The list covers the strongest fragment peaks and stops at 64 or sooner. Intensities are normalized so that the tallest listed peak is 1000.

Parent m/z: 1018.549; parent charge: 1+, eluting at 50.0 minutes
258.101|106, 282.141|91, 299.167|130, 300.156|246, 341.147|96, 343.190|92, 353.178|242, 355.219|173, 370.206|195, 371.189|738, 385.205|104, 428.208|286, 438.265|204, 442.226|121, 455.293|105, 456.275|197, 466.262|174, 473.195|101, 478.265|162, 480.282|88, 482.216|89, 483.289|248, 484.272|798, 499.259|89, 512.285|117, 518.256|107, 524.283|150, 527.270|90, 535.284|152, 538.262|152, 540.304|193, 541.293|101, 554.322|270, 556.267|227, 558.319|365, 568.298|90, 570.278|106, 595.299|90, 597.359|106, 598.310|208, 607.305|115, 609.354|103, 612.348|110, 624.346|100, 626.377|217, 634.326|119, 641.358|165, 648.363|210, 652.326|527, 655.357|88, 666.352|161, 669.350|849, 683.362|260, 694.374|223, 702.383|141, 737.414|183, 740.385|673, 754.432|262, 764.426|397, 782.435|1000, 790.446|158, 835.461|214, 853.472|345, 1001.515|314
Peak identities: y4 (478.265), y5 (535.284), y6 (648.363), y8 (790.446), b3 (300.156), b4 (371.189), b5 (484.272), b6 (541.293), b7 (669.350), b8 (782.435), b9 (853.472), y5-NH3 (518.256), y7-NH3 (702.383), b5-H2O (466.262), b7-NH3 (652.326), b8-H2O (764.426), b9-H2O (835.461), a4 (343.190), a5 (456.275), a7 (641.358), a8 (754.432), precursor-NH3 (1001.515), IGQ internal (299.167), AIGQ internal (370.206)
Proposed peptide: EVAAIGQLAF - 0.99
PTMs: none | Molecular formula: C47H75N11O14 | Monoisotopic mass: 1017.5495 Da | Intensity explained: 54% | Cleavages seen: 8 of 9 | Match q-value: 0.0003 | Protein: F-box/LRR-repeat protein 18 (FBXL18, Q96ME1) | Protein positions: 523-532 | Organism: Homo sapiens | Residues the ladder does not order: E1-V2

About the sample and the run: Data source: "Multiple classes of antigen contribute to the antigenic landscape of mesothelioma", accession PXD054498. Taxon: Homo sapiens. The sample: material: pleural effusion cells; clinical group: epithelioid malignant pleural mesothelioma; extract: HLA class I peptides (W6/32 immunoprecipitation). No protease was used to prepare these peptides. Spectrometer: Bruker Daltonics timsTOF series.